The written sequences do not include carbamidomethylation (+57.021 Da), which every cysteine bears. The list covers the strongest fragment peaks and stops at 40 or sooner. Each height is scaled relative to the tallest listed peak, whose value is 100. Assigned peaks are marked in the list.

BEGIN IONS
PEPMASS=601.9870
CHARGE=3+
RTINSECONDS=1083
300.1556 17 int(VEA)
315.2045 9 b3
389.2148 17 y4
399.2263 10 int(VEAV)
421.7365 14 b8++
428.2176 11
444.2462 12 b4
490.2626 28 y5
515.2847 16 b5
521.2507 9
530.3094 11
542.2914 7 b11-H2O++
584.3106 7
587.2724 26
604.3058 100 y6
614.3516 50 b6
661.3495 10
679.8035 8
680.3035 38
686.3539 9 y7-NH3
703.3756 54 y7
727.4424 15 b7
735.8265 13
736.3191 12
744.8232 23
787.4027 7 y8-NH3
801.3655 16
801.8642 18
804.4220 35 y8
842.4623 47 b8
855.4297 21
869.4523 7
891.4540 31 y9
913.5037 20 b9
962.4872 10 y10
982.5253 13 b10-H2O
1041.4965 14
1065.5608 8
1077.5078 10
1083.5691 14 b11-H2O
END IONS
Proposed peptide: SKVEAVLDASTVNTGNAK
Match confidence: confident, 99%
Could also be: nothing close
Formula: C75H130N22O29
Theoretical neutral mass: 1802.9374 Da
Explained intensity: 67%
Cleavages seen: 12 of 17
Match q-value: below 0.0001
Organism: Myxococcus xanthus
Neutral mass: 1802.939 Da
Residues whose order the peaks leave open: S1-V3, G15-K18

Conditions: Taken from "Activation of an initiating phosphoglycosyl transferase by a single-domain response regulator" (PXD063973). This one is from Myxococcus xanthus DK 1622. Sample conditions: strain: DK1622 background; material: cells. Cleaved with trypsin. Note that the data were acquired on Orbitrap Exploris 480 with HCD fragmentation.